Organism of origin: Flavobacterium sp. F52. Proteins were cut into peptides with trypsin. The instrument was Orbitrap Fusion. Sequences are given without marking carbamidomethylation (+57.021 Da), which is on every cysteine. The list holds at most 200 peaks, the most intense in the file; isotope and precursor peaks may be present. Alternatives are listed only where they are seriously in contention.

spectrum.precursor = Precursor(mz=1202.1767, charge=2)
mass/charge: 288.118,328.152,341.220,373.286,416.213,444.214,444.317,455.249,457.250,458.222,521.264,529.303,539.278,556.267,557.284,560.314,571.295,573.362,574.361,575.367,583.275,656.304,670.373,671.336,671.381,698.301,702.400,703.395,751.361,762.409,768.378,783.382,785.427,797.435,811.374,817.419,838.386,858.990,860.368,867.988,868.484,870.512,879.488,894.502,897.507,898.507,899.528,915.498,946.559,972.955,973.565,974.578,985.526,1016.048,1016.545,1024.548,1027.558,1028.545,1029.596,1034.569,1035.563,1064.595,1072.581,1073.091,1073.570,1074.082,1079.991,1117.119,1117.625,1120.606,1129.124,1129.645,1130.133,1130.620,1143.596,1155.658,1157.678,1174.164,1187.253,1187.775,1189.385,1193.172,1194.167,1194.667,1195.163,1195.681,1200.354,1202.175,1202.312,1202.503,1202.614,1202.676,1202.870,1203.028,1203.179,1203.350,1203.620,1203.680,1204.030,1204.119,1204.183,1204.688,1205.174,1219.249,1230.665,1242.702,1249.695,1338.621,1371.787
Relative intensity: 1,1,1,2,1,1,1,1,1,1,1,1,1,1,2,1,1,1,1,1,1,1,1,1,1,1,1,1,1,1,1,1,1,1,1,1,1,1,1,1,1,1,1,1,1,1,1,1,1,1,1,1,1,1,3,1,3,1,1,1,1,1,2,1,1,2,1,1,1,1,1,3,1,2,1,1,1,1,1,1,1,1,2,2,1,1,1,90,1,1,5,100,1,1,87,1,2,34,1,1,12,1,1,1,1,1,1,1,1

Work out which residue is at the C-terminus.
Lysine (K).

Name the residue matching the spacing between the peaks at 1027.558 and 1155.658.
The interval measures 128.100 and matches lysine (K), residue mass 128.095.

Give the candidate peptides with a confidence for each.
GISAEVINIHTIKPLDEEAILK
P(correct): 0.99
Close rivals: nothing close

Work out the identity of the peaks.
{"288.118": "internal SAE", "341.220": "internal INI", "373.286": "y_3", "444.317": "y_4", "458.222": "b_5", "539.278": "b_6-18", "557.284": "b_6", "573.362": "y_5", "574.361": "y_5 isotope", "670.373": "b_7", "671.381": "b_7 isotope", "702.400": "y_6", "817.419": "y_7", "858.990": "y_15-17^2+", "879.488": "b_9-18", "897.507": "b_9", "973.565": "y_17^2+", "1016.048": "b_19^2+", "1016.545": "b_10-18", "1027.558": "y_9", "1034.569": "b_10", "1035.563": "b_10 isotope", "1064.595": "y_19-18^2+", "1072.581": "b_20^2+", "1073.091": "b_20^2+ isotope", "1117.119": "y_20^2+", "1117.625": "y_20^2+ isotope", "1120.606": "b_21-17^2+", "1129.124": "b_21^2+", "1155.658": "y_10", "1193.172": "parent-18^2+", "1202.175": "parent^2+", "1230.665": "b_12-18"}

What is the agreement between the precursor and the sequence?
The mass error is -1.3 ppm, as the calculated m/z is 1202.1783.

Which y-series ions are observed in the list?
y3, y4, y5, y6, y7, y9, y10, y17 and y20.